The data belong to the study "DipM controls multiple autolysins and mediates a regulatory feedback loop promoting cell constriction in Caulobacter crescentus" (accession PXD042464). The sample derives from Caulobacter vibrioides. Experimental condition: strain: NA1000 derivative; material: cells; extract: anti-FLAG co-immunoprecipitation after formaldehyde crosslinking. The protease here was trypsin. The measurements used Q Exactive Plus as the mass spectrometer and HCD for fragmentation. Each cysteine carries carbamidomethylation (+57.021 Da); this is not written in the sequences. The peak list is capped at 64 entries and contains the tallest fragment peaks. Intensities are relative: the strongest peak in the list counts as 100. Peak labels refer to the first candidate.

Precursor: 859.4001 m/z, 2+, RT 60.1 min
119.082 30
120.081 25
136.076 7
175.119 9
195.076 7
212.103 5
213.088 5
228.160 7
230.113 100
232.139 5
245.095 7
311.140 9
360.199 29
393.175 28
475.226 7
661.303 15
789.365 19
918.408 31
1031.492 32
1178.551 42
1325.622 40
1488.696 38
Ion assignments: b2 (230.113); y9 (1178.551); y10 (1325.622); y11 (1488.696); y8 (1031.492); y7 (918.408); y3 (360.199); b3 (393.175); imm. F (120.081); y6 (789.365); y5 (661.303); y1 (175.119); int YF (311.140); imm. Y (136.076); y4 (475.226); b2-NH3 (213.088); y2 (232.139); b2-H2O (212.103)
Interpretation: TQYFFLEQWDQGR
Confidence: 0.99
Could also be: n/a
Share of listed intensity explained: 90%
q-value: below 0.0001
From protein: L-lysine 6-oxidase (CCNA_00591, A0A0H3C436)
Location: 443-455
Protein's organism: Caulobacter vibrioides
Order taken from the database: T1-Q2